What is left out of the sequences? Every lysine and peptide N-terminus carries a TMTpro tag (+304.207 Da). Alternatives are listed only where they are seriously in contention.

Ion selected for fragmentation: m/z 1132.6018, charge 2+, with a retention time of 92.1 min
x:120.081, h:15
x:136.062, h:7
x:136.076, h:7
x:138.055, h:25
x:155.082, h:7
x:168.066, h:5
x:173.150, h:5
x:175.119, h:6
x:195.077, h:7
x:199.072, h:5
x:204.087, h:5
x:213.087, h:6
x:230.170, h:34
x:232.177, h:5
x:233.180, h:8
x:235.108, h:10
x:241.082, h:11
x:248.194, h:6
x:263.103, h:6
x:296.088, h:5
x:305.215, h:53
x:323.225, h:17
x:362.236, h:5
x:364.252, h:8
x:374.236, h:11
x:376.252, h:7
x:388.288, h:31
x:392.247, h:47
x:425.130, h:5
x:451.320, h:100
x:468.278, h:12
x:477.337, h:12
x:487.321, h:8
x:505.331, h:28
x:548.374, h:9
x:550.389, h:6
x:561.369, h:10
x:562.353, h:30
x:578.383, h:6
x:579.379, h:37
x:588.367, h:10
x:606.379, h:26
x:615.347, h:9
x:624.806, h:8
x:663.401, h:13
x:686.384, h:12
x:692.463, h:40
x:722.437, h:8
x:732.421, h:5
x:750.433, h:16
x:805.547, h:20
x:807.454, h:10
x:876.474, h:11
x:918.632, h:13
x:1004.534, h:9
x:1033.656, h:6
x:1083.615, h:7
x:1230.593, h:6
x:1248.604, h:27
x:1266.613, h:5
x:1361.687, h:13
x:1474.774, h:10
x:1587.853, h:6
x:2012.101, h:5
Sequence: SLTGSGS[Phospho]QEDLLLQK - firm
Formula: C82[13C]14H165N20[15N]4O35P
Error: -3.0 ppm
Intensity explained: 64%
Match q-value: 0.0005
Protein: CDK5 regulatory subunit-associated protein 2 (Cdk5rap2, Q8K389)
Protein positions: 479-493
Species: Mus musculus
Labelled peaks:
305.215: cleaved tag
364.252: a1
392.247: b1
451.320: y1
477.337: a2
487.321: b2-H2O
505.331: b2
561.369: y2-H2O
562.353: y2-NH3
578.383: a3
579.379: y2
588.367: b3-H2O
606.379: b3
663.401: b4
692.463: y3
722.437: a5
732.421: b5-H2O
750.433: b5
805.547: y4
807.454: b6
876.474: b7-H3PO4
918.632: y5
1004.534: b8-H3PO4
1033.656: y6
1083.615: precursor-H3PO4²⁺
1248.604: b10-H3PO4
1361.687: b11-H3PO4
1474.774: b12-H3PO4
1587.853: b13-H3PO4

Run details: The biological material was derived from Mus musculus. Sample details: run type: fraction series; material: leukemia cells from xenograft; health: CRLF2-rearranged Ph-like B-cell acute lymphoblastic leukemia; treatment: ruxolitinib in vivo; extract: TiO2 phosphopeptide enrichment; mixed channels: ruxolitinib 0, 3, 7, 28, 56 days in two xenograft models; fraction: 9. Proteins were cut into peptides with trypsin. Instrument: Q Exactive HF, HCD.